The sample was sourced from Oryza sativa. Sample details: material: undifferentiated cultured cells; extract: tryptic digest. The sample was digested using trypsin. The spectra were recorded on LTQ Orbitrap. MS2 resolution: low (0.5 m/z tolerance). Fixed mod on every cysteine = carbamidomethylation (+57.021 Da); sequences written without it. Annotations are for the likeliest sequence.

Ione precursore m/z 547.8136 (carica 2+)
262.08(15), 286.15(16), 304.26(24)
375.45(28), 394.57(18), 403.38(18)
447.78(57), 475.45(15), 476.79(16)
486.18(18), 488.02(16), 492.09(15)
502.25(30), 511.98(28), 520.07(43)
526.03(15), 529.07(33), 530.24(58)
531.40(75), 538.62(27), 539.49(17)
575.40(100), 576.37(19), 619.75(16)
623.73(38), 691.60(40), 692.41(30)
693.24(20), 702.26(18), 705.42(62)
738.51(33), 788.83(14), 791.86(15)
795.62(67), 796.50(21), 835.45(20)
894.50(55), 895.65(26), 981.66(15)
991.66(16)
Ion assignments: 262.08 is y(2) +SR; 375.45 is y(3) +L; 575.40 is y(5) +SI; 738.51 is y(6) +Y; 795.62 is y(7) +G; 894.50 is y(8) +V; 447.78 is y(8)++; 981.66 is y(9) +S; 502.25 is b(5)-H2O; 576.37 is y(5) iso1; 796.50 is y(7) iso1; 895.65 is y(8) iso1
Candidates, best first: {"LSVGYSILSR": "secure"}
PTMs: none
Elemental formula: C49H83N13O15
Calculated monoisotopic mass: 1093.6132 Da
Cleavages seen: 7 of 9
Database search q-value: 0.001
Protein: Proteasome subunit beta (Os08g0529100, Q6ZIB4)
Location: 31-40
Taxon: Oryza sativa
Observed mass: 1093.613 Da
Order not shown by the fragments: S6-I7, S9-R10